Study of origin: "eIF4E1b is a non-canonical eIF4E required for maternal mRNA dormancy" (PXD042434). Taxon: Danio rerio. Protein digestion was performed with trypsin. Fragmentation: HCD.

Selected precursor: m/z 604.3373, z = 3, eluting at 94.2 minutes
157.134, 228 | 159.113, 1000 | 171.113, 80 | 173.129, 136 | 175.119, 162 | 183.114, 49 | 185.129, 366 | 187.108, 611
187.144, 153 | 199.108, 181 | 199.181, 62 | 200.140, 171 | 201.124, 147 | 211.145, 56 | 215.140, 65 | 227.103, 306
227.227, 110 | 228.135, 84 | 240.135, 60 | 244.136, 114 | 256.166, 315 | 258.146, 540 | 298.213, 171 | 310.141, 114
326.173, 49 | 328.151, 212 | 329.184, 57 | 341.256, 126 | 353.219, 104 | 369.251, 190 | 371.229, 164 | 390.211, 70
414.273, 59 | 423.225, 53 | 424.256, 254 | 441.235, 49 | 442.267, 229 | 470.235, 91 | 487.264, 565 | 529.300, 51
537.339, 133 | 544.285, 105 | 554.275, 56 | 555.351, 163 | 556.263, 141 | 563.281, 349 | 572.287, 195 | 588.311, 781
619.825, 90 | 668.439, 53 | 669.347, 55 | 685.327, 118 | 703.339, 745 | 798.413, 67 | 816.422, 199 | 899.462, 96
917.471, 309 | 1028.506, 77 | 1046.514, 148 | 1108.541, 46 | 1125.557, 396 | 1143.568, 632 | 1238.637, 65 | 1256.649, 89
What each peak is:
157.134: int(AL-CO)
159.113: a2+
171.113: int(VA)
175.119: y1+
185.129: int(AL)
187.108: b2+
187.144: int(TL-CO)
199.108: int(TP)
211.145: int(LP)
215.140: int(TL)
227.103: int(PE)
240.135: b3-H2O+
244.136: y4++
256.166: int(ALA)
258.146: b3+
298.213: int(LAI)
310.141: int(PET-H2O)
328.151: int(PET)
353.219: b4-H2O+
369.251: int(ALAI)
371.229: b4+
390.211: y3+
414.273: a5+
424.256: b5-H2O+
441.235: int(LPET)
442.267: b5+
470.235: y4-NH3+
487.264: y4+
537.339: b6-H2O+
555.351: b6+
556.263: int(PETLD)
563.281: y10-H2O++
572.287: y10++
588.311: y5+
619.825: y11-H2O++
668.439: b7+
685.327: y6-H2O+
703.339: y6+
798.413: y7-H2O+
816.422: y7+
899.462: y8-H2O+
917.471: y8+
1028.506: y9-H2O+
1046.514: y9+
1125.557: y10-H2O+
1143.568: y10+
1238.637: y11-H2O+
1256.649: y11+
Likeliest peptide: SVALAILPETLDTPTNR (confidence 99%)
Molecular formula: C79H135N21O27
Matched intensity: 89%
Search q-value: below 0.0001
Protein: Dihydropteridine reductase (qdprb.2, A7MC04)
Location: 187-203
Protein's organism: Danio rerio
Precursor neutral mass: 1809.990 Da
Order not shown by the fragments: S1-V2, T15-N16